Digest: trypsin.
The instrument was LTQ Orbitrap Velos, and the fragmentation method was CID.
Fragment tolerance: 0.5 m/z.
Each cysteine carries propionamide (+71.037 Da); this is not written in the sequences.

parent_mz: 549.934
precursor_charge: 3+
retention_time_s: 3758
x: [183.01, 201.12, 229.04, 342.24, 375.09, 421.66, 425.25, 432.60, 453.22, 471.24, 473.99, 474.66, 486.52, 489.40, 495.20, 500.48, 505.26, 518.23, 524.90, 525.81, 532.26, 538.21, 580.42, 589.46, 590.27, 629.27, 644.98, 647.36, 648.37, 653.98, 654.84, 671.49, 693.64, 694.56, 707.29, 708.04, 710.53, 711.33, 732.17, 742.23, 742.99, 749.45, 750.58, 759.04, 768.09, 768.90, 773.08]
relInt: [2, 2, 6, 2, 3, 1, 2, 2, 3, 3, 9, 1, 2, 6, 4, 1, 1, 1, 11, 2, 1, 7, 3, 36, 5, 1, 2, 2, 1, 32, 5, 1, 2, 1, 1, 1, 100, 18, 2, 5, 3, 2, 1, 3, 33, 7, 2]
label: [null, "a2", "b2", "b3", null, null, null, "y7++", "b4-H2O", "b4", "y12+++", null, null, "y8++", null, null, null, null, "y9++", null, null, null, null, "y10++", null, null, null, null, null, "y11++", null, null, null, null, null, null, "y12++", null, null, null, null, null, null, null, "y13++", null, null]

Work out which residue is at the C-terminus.
Residue: arginine (R).

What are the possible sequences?
LDLEEALDGMEKER
Posterior probability: 0.99

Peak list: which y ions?
y7, y8, y9, y10, y11, y12 and y13.

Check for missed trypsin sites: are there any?
1, located after K12.

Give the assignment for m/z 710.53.
The signal at m/z 710.53 is annotated y12++: the last 12 residues (LEEALDGMEKER), charge 2+.

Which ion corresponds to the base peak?
The ion y12++ accounts for m/z 710.53: the last 12 residues (LEEALDGMEKER), charge 2+.